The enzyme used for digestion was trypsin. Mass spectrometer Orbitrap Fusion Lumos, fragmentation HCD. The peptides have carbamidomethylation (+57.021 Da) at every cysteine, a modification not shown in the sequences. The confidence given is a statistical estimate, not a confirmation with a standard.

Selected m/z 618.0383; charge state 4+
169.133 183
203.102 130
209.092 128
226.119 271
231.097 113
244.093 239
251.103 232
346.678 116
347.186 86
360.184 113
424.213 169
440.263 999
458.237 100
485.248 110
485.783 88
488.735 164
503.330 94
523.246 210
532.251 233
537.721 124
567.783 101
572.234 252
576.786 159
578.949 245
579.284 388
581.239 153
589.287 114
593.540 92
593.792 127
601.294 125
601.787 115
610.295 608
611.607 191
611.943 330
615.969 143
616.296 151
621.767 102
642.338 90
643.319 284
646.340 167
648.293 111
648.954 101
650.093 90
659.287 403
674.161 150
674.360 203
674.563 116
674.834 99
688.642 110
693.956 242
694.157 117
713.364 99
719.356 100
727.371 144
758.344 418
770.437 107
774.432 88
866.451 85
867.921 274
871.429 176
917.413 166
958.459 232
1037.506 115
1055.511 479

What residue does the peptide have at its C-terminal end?
K = lysine.

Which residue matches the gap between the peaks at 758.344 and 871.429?
A residue mass of 113.084, that of leucine or isoleucine (L/I), matches the observed gap of 113.085.

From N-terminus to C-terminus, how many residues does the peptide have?
Peptide length = 22 residues.

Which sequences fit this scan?
RQLS[Phospho]HDQESVGPPSLDGQHSSK - 99%

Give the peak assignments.
458.237 → y4
643.319 → y6
758.344 → y7
871.429 → y8
958.459 → y9
1055.511 → y10
576.786 → y11^2+
537.721 → b8^2+
581.239 → b9^2+
659.287 → b11^2+
1037.506 → y10-H2O
567.783 → y11-H2O^2+
719.356 → b6-H3PO4
360.184 → b6-H3PO4^2+
424.213 → b7-H3PO4^2+
488.735 → b8-H3PO4^2+
532.251 → b9-H3PO4^2+
572.234 → b9-H2O^2+
621.767 → b10-H2O^2+
610.295 → b11-H3PO4^2+
593.540 → precursor-H3PO4^4+
593.792 → precursor-H3PO4^4+ M+1

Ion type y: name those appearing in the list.
y4, y6, y7, y8, y9, y10 and y11.

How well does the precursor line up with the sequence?
Expected m/z 618.0343; deviation +6.5 ppm.

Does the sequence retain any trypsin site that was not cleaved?
1 in total, after R1.

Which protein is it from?
Rho GTPase-activating protein 21 (Arhgap21, Q6DFV3), residues 848 to 869.